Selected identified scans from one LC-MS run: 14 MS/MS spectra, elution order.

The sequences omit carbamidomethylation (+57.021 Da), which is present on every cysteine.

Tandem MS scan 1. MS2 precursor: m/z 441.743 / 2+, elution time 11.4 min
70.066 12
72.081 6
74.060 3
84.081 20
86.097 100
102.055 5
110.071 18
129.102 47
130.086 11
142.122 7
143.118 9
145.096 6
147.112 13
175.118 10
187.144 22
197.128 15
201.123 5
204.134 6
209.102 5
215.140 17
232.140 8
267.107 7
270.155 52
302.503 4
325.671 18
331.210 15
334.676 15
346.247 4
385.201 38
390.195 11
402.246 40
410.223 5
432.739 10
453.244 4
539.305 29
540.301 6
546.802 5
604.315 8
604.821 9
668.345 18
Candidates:
1. LTEHAVGR [99%]
Mods: none; Monoisotopic mass: 881.4719 Da; Cleavages seen: 7 of 7; Measured neutral mass: 881.471 Da
Matched peaks:
70.066 12 ?
72.081 6 imm(V)
74.060 3 imm(T)
84.081 20 ?
86.097 100 imm(L/I)
102.055 5 imm(E)
110.071 18 imm(H)
129.102 47 ?
130.086 11 ?
142.122 7 ?
143.118 9 ?
145.096 6 ?
147.112 13 ?
175.118 10 y1
187.144 22 a2
197.128 15 b2-H2O
201.123 5 ?
204.134 6 ?
209.102 5 int(HA)
215.140 17 b2
232.140 8 y2
267.107 7 int(EH)
270.155 52 y5^2
302.503 4 ?
325.671 18 y6-H2O^2
331.210 15 y3
334.676 15 y6^2
346.247 4 ?
385.201 38 y7^2
390.195 11 ?
402.246 40 y4
410.223 5 ?
432.739 10 prec-H2O^2
453.244 4 ?
539.305 29 y5
540.301 6 ?
546.802 5 ?
604.315 8 ?
604.821 9 ?
668.345 18 y6

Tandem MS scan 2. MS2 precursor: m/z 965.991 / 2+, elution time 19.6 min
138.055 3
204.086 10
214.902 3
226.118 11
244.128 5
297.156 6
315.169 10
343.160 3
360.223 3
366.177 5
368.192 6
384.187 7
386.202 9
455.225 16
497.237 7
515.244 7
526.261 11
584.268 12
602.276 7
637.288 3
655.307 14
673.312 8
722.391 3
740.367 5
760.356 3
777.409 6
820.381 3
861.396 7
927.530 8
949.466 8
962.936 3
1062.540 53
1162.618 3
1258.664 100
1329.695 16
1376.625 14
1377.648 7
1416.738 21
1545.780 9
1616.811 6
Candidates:
1. ATAAAESAPVPSTSGSSSPKK [90%]
Mods: none; Monoisotopic mass: 1929.9643 Da; Cleavages seen: 8 of 20; Measured neutral mass: 1929.967 Da
Matched peaks:
138.055 3 ?
204.086 10 ?
214.902 3 ?
226.118 11 b3-H2O
244.128 5 b3
297.156 6 b4-H2O
315.169 10 b4
343.160 3 int(AAAE)
360.223 3 ?
366.177 5 ?
368.192 6 b5-H2O
384.187 7 ?
386.202 9 b5
455.225 16 ?
497.237 7 b6-H2O
515.244 7 b6
526.261 11 ?
584.268 12 b7-H2O
602.276 7 b7
637.288 3 ?
655.307 14 b8-H2O
673.312 8 b8
722.391 3 ?
740.367 5 ?
760.356 3 ?
777.409 6 y8
820.381 3 ?
861.396 7 ?
927.530 8 ?
949.466 8 ?
962.936 3 ?
1062.540 53 y11
1162.618 3 ?
1258.664 100 y13
1329.695 16 y14
1376.625 14 ?
1377.648 7 ?
1416.738 21 y15
1545.780 9 y16
1616.811 6 y17

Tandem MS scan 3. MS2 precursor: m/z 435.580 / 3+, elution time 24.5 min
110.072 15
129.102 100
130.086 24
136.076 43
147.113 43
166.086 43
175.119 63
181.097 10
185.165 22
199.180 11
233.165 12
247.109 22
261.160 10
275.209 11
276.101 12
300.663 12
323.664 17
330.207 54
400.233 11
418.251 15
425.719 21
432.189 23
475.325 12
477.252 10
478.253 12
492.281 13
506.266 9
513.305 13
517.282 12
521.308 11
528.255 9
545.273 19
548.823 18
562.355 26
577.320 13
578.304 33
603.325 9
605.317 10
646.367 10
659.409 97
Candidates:
1. VM[Oxidation]QGLTPSSLKK [99%]
Mods: oxidation on M2; Monoisotopic mass: 1303.7170 Da; Cleavages seen: 9 of 11; Measured neutral mass: 1303.718 Da
Matched peaks:
110.072 15 ?
129.102 100 y1-H2O
130.086 24 y1-NH3
136.076 43 ?
147.113 43 y1
166.086 43 ?
175.119 63 ?
181.097 10 ?
185.165 22 ?
199.180 11 ?
233.165 12 ?
247.109 22 b2
261.160 10 ?
275.209 11 y2
276.101 12 ?
300.663 12 ?
323.664 17 ?
330.207 54 y6^2
400.233 11 ?
418.251 15 ?
425.719 21 ?
432.189 23 b4
475.325 12 y4
477.252 10 ?
478.253 12 ?
492.281 13 ?
506.266 9 ?
513.305 13 int(PSSLK)
517.282 12 a5
521.308 11 y10-NH3^2
528.255 9 b5-NH3
545.273 19 b5
548.823 18 ?
562.355 26 y5
577.320 13 ?
578.304 33 ?
603.325 9 y11^2
605.317 10 ?
646.367 10 ?
659.409 97 y6

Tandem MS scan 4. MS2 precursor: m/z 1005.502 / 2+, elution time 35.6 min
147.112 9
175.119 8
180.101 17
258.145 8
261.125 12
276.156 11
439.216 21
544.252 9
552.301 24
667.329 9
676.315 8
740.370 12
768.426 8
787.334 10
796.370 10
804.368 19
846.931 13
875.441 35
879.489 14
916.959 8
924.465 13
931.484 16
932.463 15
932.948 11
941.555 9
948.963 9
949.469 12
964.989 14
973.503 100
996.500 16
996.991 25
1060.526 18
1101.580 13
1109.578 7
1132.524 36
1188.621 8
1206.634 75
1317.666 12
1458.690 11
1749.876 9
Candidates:
1. IM[Oxidation]GPNFQPGKKEDLYEK [99%]
Mods: oxidation on M2; Monoisotopic mass: 2008.9928 Da; Cleavages seen: 13 of 16; Measured neutral mass: 2008.989 Da
Matched peaks:
147.112 9 y1
175.119 8 ?
180.101 17 ?
258.145 8 y2-H2O
261.125 12 b2
276.156 11 y2
439.216 21 y3
544.252 9 ?
552.301 24 y4
667.329 9 y5
676.315 8 b6
740.370 12 b7-CH4SO
768.426 8 ?
787.334 10 ?
796.370 10 y6
804.368 19 b7
846.931 13 y14^2
875.441 35 y15^2
879.489 14 ?
916.959 8 y16-CH4SO^2
924.465 13 y7
931.484 16 ?
932.463 15 ?
932.948 11 ?
941.555 9 ?
948.963 9 y16^2
949.469 12 y16^2 iso1
964.989 14 ?
973.503 100 prec-CH4SO^2
996.500 16 prec-H2O^2
996.991 25 prec-NH3^2
1060.526 18 ?
1101.580 13 ?
1109.578 7 y9
1132.524 36 ?
1188.621 8 y10-H2O
1206.634 75 y10
1317.666 12 y11-NH3
1458.690 11 b13
1749.876 9 y15

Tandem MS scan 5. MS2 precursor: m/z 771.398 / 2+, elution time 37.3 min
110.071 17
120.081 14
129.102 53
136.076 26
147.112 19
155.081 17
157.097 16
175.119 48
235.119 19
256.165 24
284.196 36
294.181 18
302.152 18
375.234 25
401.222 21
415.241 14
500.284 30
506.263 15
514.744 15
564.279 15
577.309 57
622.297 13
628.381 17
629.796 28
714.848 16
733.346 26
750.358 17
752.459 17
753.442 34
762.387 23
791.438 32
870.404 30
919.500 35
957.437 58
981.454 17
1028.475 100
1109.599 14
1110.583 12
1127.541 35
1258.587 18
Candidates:
1. IGIMVASHNEDTVR [90%]
Mods: none; Monoisotopic mass: 1540.7668 Da; Cleavages seen: 9 of 13; Measured neutral mass: 1540.781 Da
Matched peaks:
110.071 17 imm(H)
120.081 14 ?
129.102 53 ?
136.076 26 ?
147.112 19 ?
155.081 17 ?
157.097 16 ?
175.119 48 y1
235.119 19 ?
256.165 24 ?
284.196 36 b3
294.181 18 ?
302.152 18 int(GIM)
375.234 25 y3
401.222 21 int(GIMV)
415.241 14 b4
500.284 30 ?
506.263 15 ?
514.744 15 y9^2
564.279 15 y10^2
577.309 57 ?
622.297 13 ?
628.381 17 ?
629.796 28 y11^2
714.848 16 y13^2
733.346 26 y6
750.358 17 ?
752.459 17 ?
753.442 34 ?
762.387 23 prec-H2O^2
791.438 32 ?
870.404 30 y7
919.500 35 ?
957.437 58 y8
981.454 17 ?
1028.475 100 y9
1109.599 14 ?
1110.583 12 ?
1127.541 35 y10
1258.587 18 y11

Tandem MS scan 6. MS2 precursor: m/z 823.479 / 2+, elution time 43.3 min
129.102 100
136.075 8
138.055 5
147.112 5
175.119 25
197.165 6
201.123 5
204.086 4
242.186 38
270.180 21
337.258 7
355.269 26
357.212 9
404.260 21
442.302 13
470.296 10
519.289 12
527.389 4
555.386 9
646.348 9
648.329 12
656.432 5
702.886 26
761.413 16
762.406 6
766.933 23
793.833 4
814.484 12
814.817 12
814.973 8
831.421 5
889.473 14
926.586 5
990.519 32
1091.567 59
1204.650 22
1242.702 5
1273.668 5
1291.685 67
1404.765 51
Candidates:
1. IKISLTTQLEDTKR [99%]
Mods: none; Monoisotopic mass: 1644.9410 Da; Cleavages seen: 12 of 13; Measured neutral mass: 1644.943 Da
Matched peaks:
129.102 100 ?
136.075 8 ?
138.055 5 ?
147.112 5 ?
175.119 25 y1
197.165 6 ?
201.123 5 int(IS)
204.086 4 ?
242.186 38 b2
270.180 21 ?
337.258 7 b3-H2O
355.269 26 b3
357.212 9 ?
404.260 21 y3
442.302 13 b4
470.296 10 ?
519.289 12 y4
527.389 4 a5
555.386 9 b5
646.348 9 y11^2
648.329 12 y5
656.432 5 b6
702.886 26 y12^2
761.413 16 y6
762.406 6 ?
766.933 23 y13^2
793.833 4 ?
814.484 12 ?
814.817 12 ?
814.973 8 ?
831.421 5 ?
889.473 14 y7
926.586 5 ?
990.519 32 y8
1091.567 59 y9
1204.650 22 y10
1242.702 5 b11
1273.668 5 y11-H2O
1291.685 67 y11
1404.765 51 y12

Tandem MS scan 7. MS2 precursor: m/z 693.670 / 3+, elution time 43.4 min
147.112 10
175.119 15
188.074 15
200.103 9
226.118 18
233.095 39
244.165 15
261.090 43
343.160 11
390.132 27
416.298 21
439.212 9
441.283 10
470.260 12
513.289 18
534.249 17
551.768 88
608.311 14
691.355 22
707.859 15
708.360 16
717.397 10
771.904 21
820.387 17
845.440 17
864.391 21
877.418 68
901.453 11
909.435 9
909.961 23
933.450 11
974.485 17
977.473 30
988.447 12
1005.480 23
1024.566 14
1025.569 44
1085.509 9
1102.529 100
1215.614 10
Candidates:
1. MEEFKAQLPQGECDKLR [99%]
Mods: only the fixed ones; Monoisotopic mass: 2077.9925 Da; Cleavages seen: 12 of 16; Measured neutral mass: 2077.988 Da
Matched peaks:
147.112 10 ?
175.119 15 y1
188.074 15 ?
200.103 9 int(AQ)
226.118 18 int(PQ)
233.095 39 a2
244.165 15 ?
261.090 43 b2
343.160 11 ?
390.132 27 b3
416.298 21 y3
439.212 9 y7^2
441.283 10 int(KAQL)
470.260 12 ?
513.289 18 ?
534.249 17 ?
551.768 88 y9^2
608.311 14 y10^2
691.355 22 y5
707.859 15 y12^2
708.360 16 y12^2 iso1
717.397 10 ?
771.904 21 y13^2
820.387 17 ?
845.440 17 y14^2
864.391 21 b7
877.418 68 y7
901.453 11 y15-NH3^2
909.435 9 ?
909.961 23 y15^2
933.450 11 ?
974.485 17 y16^2
977.473 30 b8
988.447 12 y8-NH3
1005.480 23 y8
1024.566 14 ?
1025.569 44 ?
1085.509 9 y9-NH3
1102.529 100 y9
1215.614 10 y10

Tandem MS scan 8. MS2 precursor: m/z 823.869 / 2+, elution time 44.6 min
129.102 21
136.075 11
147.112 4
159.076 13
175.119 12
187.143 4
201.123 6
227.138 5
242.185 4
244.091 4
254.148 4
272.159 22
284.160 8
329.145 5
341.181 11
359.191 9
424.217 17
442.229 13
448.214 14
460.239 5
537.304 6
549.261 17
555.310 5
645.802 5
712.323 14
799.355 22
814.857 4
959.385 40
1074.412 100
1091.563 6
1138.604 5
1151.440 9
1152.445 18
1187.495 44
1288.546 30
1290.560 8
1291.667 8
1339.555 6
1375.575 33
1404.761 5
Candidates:
1. TGLSTIDCSYTGSER [99%]
Mods: only the fixed ones; Monoisotopic mass: 1645.7254 Da; Cleavages seen: 11 of 14; Measured neutral mass: 1645.723 Da
Matched peaks:
129.102 21 ?
136.075 11 imm(Y)
147.112 4 ?
159.076 13 b2
175.119 12 y1
187.143 4 ?
201.123 6 int(LS)
227.138 5 ?
242.185 4 ?
244.091 4 ?
254.148 4 b3-H2O
272.159 22 b3
284.160 8 ?
329.145 5 ?
341.181 11 b4-H2O
359.191 9 b4
424.217 17 ?
442.229 13 b5-H2O
448.214 14 y4
460.239 5 b5
537.304 6 ?
549.261 17 y5
555.310 5 b6-H2O
645.802 5 ?
712.323 14 y6
799.355 22 y7
814.857 4 prec-H2O^2
959.385 40 y8
1074.412 100 y9
1091.563 6 ?
1138.604 5 ?
1151.440 9 ?
1152.445 18 ?
1187.495 44 y10
1288.546 30 y11
1290.560 8 ?
1291.667 8 ?
1339.555 6 ?
1375.575 33 y12
1404.761 5 ?

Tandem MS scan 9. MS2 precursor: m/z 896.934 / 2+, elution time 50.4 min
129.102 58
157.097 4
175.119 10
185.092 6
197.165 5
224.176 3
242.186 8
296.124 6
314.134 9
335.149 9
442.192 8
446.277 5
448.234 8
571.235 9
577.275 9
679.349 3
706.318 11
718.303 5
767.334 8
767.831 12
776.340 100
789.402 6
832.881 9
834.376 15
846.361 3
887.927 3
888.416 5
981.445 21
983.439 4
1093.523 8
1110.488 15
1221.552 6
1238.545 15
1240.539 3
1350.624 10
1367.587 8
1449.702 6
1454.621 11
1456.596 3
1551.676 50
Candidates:
1. KIPSEQEFQEEICR [99%]
Mods: only the fixed ones; Monoisotopic mass: 1791.8461 Da; Cleavages seen: 13 of 13; Measured neutral mass: 1791.853 Da
Matched peaks:
129.102 58 ?
157.097 4 int(PS-CO)
175.119 10 y1
185.092 6 int(PS)
197.165 5 ?
224.176 3 b2-H2O
242.186 8 b2
296.124 6 int(PSE-H2O)
314.134 9 int(PSE)
335.149 9 y2
442.192 8 int(PSEQ)
446.277 5 ?
448.234 8 y3
571.235 9 int(PSEQE)
577.275 9 y4
679.349 3 ?
706.318 11 y5
718.303 5 int(PSEQEF)
767.334 8 y12-H2O^2
767.831 12 y12-NH3^2
776.340 100 y12^2
789.402 6 ?
832.881 9 y13^2
834.376 15 y6
846.361 3 ?
887.927 3 prec-H2O^2
888.416 5 prec-NH3^2
981.445 21 y7
983.439 4 ?
1093.523 8 ?
1110.488 15 y8
1221.552 6 ?
1238.545 15 y9
1240.539 3 ?
1350.624 10 ?
1367.587 8 y10
1449.702 6 ?
1454.621 11 y11
1456.596 3 ?
1551.676 50 y12

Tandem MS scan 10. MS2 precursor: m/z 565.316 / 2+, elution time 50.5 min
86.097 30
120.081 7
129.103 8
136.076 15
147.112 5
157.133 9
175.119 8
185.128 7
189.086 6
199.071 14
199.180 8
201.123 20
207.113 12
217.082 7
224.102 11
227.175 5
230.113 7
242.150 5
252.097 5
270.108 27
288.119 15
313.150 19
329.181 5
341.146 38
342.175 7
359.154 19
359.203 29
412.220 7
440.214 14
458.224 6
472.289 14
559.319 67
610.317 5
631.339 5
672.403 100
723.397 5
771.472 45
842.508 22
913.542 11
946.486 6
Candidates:
1. ESAAVLSLPSR [99%]
Mods: none; Monoisotopic mass: 1128.6139 Da; Cleavages seen: 8 of 10; Measured neutral mass: 1128.617 Da
Matched peaks:
86.097 30 imm(L/I)
120.081 7 ?
129.103 8 ?
136.076 15 ?
147.112 5 ?
157.133 9 ?
175.119 8 y1
185.128 7 ?
189.086 6 a2
199.071 14 b2-H2O
199.180 8 ?
201.123 20 int(LS)
207.113 12 ?
217.082 7 b2
224.102 11 ?
227.175 5 ?
230.113 7 int(SAA)
242.150 5 int(AAV)
252.097 5 ?
270.108 27 b3-H2O
288.119 15 b3
313.150 19 ?
329.181 5 int(SAAV)
341.146 38 b4-H2O
342.175 7 y3-NH3
359.154 19 b4
359.203 29 y3
412.220 7 ?
440.214 14 b5-H2O
458.224 6 b5
472.289 14 y4
559.319 67 y5
610.317 5 ?
631.339 5 ?
672.403 100 y6
723.397 5 ?
771.472 45 y7
842.508 22 y8
913.542 11 y9
946.486 6 ?

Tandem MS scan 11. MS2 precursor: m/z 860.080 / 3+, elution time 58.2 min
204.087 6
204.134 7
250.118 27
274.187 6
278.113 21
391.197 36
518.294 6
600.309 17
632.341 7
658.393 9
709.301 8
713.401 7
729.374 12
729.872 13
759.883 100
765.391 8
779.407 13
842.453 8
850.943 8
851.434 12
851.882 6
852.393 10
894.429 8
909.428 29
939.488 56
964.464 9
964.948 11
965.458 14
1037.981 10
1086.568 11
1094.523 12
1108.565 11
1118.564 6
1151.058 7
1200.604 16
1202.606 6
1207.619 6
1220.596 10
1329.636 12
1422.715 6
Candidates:
1. NYLIEQPECSHVTLEGQNYVGK [90%]
Mods: only the fixed ones; Monoisotopic mass: 2577.2170 Da; Cleavages seen: 9 of 21; Measured neutral mass: 2577.218 Da
Matched peaks:
204.087 6 ?
204.134 7 y2
250.118 27 a2
274.187 6 ?
278.113 21 b2
391.197 36 b3
518.294 6 ?
600.309 17 ?
632.341 7 ?
658.393 9 ?
709.301 8 ?
713.401 7 ?
729.374 12 ?
729.872 13 ?
759.883 100 ?
765.391 8 y7
779.407 13 ?
842.453 8 ?
850.943 8 ?
851.434 12 ?
851.882 6 ?
852.393 10 y15-NH3^2
894.429 8 y8
909.428 29 y16^2
939.488 56 ?
964.464 9 y17-H2O^2
964.948 11 y17-NH3^2
965.458 14 y17-NH3^2 iso1
1037.981 10 y18^2
1086.568 11 ?
1094.523 12 y19^2
1108.565 11 y10
1118.564 6 ?
1151.058 7 y20^2
1200.604 16 ?
1202.606 6 ?
1207.619 6 y11
1220.596 10 ?
1329.636 12 ?
1422.715 6 ?

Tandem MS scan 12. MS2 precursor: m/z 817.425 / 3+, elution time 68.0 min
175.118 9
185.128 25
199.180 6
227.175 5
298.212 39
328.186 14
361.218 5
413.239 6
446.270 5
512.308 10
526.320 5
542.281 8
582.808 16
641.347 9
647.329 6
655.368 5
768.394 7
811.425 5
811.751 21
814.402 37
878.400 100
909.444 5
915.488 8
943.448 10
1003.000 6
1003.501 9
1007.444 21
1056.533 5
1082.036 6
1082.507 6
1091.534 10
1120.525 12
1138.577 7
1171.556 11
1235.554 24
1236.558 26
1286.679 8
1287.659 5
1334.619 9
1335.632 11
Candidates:
1. RLQSLTSELEEVRGNYESALR [90%]
Mods: none; Monoisotopic mass: 2449.2561 Da; Cleavages seen: 7 of 20; Measured neutral mass: 2449.253 Da
Matched peaks:
175.118 9 y1
185.128 25 ?
199.180 6 ?
227.175 5 ?
298.212 39 ?
328.186 14 ?
361.218 5 ?
413.239 6 ?
446.270 5 y4
512.308 10 ?
526.320 5 ?
542.281 8 ?
582.808 16 y10^2
641.347 9 ?
647.329 6 y11^2
655.368 5 ?
768.394 7 y13^2
811.425 5 prec-H2O^3
811.751 21 prec-NH3^3
814.402 37 ?
878.400 100 ?
909.444 5 y8
915.488 8 b8
943.448 10 ?
1003.000 6 b17^2
1003.501 9 b17^2 iso1
1007.444 21 ?
1056.533 5 ?
1082.036 6 b19^2
1082.507 6 ?
1091.534 10 ?
1120.525 12 ?
1138.577 7 b20^2
1171.556 11 ?
1235.554 24 ?
1236.558 26 ?
1286.679 8 ?
1287.659 5 ?
1334.619 9 ?
1335.632 11 ?
Likely co-fragmented peptide: AILVDLEPGTM[Oxidation]DSVR/2 at m/z 816.42, with 185.128 [b2], 298.212 [b3], 361.218 [y3], 512.308 [b5], 878.400 [y8], 1007.444 [y9], 1120.525 [y10], 1235.554 [y11], 1334.619 [y12]

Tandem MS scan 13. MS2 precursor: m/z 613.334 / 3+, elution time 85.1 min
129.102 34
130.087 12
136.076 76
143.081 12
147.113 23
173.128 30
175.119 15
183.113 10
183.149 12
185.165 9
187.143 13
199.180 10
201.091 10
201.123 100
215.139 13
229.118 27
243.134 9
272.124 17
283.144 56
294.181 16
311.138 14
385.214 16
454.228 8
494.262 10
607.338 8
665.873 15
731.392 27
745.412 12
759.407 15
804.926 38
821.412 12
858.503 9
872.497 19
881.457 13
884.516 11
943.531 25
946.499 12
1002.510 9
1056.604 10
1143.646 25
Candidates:
1. FYAAEISLALNFLHTK [99%]
Mods: none; Monoisotopic mass: 1836.9774 Da; Cleavages seen: 8 of 15; Measured neutral mass: 1836.980 Da
Matched peaks:
129.102 34 y1-H2O
130.087 12 y1-NH3
136.076 76 imm(Y)
143.081 12 ?
147.113 23 y1
173.128 30 ?
175.119 15 ?
183.113 10 ?
183.149 12 ?
185.165 9 ?
187.143 13 ?
199.180 10 ?
201.091 10 ?
201.123 100 ?
215.139 13 ?
229.118 27 ?
243.134 9 ?
272.124 17 int(AAE)
283.144 56 a2
294.181 16 ?
311.138 14 b2
385.214 16 y3
454.228 8 ?
494.262 10 ?
607.338 8 prec-H2O^3
665.873 15 ?
731.392 27 ?
745.412 12 ?
759.407 15 y6
804.926 38 ?
821.412 12 ?
858.503 9 ?
872.497 19 y7
881.457 13 ?
884.516 11 ?
943.531 25 y8
946.499 12 ?
1002.510 9 ?
1056.604 10 y9
1143.646 25 y10

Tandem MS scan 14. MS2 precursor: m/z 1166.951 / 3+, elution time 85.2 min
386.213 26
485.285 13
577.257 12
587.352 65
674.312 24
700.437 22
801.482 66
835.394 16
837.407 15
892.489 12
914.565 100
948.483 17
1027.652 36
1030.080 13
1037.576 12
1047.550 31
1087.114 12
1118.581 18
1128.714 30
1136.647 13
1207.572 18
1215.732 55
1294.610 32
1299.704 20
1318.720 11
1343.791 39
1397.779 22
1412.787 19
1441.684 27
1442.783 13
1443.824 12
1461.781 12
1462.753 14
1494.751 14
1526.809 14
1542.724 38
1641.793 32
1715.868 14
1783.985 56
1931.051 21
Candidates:
1. LGYNEQGTTYTVLKFPEDVQSTIITLPTTLR [90%]
Mods: none; Monoisotopic mass: 3497.8294 Da; Cleavages seen: 13 of 30; Measured neutral mass: 3497.831 Da
Matched peaks:
386.213 26 ?
485.285 13 ?
577.257 12 b5
587.352 65 y5
674.312 24 ?
700.437 22 y6
801.482 66 y7
835.394 16 ?
837.407 15 ?
892.489 12 y16^2
914.565 100 y8
948.483 17 ?
1027.652 36 y9
1030.080 13 y18^2
1037.576 12 ?
1047.550 31 ?
1087.114 12 ?
1118.581 18 ?
1128.714 30 ?
1136.647 13 ?
1207.572 18 ?
1215.732 55 y11
1294.610 32 ?
1299.704 20 ?
1318.720 11 y23^2
1343.791 39 y12
1397.779 22 y25^2
1412.787 19 ?
1441.684 27 ?
1442.783 13 ?
1443.824 12 ?
1461.781 12 y26^2
1462.753 14 ?
1494.751 14 ?
1526.809 14 ?
1542.724 38 ?
1641.793 32 ?
1715.868 14 b15
1783.985 56 y16
1931.051 21 y17
Likely co-fragmented peptide: DTAFGTVVTFSCPLGQEFATGK/2 at m/z 1167.06, with 837.407 [y8], 1047.550 [y10], 1207.572 [y11], 1294.610 [y12], 1441.684 [y13], 1542.724 [y14], 1641.793 [y15]

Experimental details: Species sampled: Nasonia vitripennis. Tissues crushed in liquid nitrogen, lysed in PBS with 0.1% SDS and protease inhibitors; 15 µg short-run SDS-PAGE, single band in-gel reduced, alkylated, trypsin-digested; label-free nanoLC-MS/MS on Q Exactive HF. The digestion used trypsin. Spectrometer: Q Exactive HF.